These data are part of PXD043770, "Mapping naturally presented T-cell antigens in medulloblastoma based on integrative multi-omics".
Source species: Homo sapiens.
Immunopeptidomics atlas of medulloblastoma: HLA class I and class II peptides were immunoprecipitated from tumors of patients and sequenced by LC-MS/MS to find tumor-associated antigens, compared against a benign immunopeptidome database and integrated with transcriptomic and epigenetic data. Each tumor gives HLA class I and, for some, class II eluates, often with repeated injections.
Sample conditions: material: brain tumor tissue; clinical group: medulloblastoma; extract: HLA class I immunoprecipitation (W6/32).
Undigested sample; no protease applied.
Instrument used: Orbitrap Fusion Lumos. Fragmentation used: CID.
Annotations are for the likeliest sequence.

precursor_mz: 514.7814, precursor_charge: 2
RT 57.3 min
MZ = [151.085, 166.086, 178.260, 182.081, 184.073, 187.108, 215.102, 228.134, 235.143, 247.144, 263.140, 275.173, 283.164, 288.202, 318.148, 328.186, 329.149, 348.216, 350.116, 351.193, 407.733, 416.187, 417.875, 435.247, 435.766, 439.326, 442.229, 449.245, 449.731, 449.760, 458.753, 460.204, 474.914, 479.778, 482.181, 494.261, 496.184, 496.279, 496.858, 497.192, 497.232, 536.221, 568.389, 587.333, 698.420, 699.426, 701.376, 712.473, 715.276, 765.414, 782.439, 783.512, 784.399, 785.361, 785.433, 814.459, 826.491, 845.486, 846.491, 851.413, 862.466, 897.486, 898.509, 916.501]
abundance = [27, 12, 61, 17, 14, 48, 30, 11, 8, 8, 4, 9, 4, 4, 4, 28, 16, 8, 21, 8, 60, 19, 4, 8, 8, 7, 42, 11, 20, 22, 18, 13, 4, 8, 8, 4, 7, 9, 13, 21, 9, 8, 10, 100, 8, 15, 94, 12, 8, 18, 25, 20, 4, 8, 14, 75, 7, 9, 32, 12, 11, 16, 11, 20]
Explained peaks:
| m/z | ion |
|---|---|
| 587.33 | y5 |
| 701.38 | y6 |
| 814.46 | y7 |
| 407.73 | y7^2 |
| 187.11 | a2 |
| 442.23 | b4 |
| 215.10 | b2 |
| 328.19 | b3 |
| 228.13 | internal-IN |
| 351.19 | y6^2 |
| 288.20 | y2 |
Peptide call: DVINPMALR
Est. probability: 99%
Modified residues: none
Elemental formula: C44H77N13O13S
Monoisotopic mass: 1027.5485 Da
Intensity explained: 42%
Bonds covered: 4 of 8
Protein match: U4/U6.U5 tri-snRNP-associated protein 1 (SART1, O43290)
Residues: 154-162
Precursor neutral mass: 1027.548 Da
Residues the ladder does not order: D1-V2, P5-A7, L8-R9
Apparently also in the isolation window: VM(ox)APRTLLL, charge 2, m/z 515.31; its peaks: b3 318.15, y6 712.47, y7 783.51, b7 785.43